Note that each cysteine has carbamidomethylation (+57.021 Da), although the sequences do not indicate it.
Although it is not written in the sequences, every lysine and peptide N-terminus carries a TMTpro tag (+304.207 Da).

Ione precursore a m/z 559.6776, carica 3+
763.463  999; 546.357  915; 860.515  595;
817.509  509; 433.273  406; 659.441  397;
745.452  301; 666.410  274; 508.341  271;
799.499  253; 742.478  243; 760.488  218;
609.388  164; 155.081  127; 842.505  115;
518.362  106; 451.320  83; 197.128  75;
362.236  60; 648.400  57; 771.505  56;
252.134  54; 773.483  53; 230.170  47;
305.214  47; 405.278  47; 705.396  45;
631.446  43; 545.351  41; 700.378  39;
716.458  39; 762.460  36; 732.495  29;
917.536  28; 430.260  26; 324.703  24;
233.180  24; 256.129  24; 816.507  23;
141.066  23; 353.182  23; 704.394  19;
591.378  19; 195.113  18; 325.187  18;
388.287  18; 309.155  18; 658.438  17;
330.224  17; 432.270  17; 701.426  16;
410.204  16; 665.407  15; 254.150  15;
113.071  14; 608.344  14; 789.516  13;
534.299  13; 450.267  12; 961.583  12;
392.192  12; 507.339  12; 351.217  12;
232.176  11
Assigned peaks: 451.32 -> y1+, 508.34 -> y2+, 609.39 -> y3+, 666.41 -> y4+, 763.46 -> y5+, 860.52 -> y6+, 917.54 -> y7+, 362.24 -> b1+, 433.27 -> b2+, 546.36 -> b3+, 659.44 -> b4+, 760.49 -> b5+, 817.51 -> b6+, 591.38 -> y3-H2O+, 648.40 -> y4-H2O+, 324.70 -> y4-H2O++, 745.45 -> y5-H2O+, 842.51 -> y6-H2O+, 450.27 -> y7-H2O++, 742.48 -> b5-H2O+, 799.50 -> b6-H2O+, 405.28 -> a2+, 518.36 -> a3+, 631.45 -> a4+, 732.50 -> a5+, 789.52 -> a6+, 155.08 -> internal-GP, 195.11 -> internal-PP, 252.13 -> internal-GPP, 256.13 -> internal-TGP, 309.16 -> internal-GPPG, 353.18 -> internal-TGPP, 410.20 -> internal-PPGTG, 305.21 -> cleaved tag
Putative peptide: GAILTGPPGTGK
Estimated confidence: secure
PTMs: only the fixed ones; Mass error: -0.5 ppm; Matched intensity: 89%; Bonds covered: 11 of 11; Measured neutral mass: 1676.011 Da

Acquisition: The specimen is from Rattus norvegicus. Experimental condition: material: hippocampus; time: young adult (8 weeks old at start); tmt mix: ethanol gavage and water gavage rats; fraction: 14. Proteins were subjected to digestion with trypsin. For these measurements the instrument was Q Exactive HF.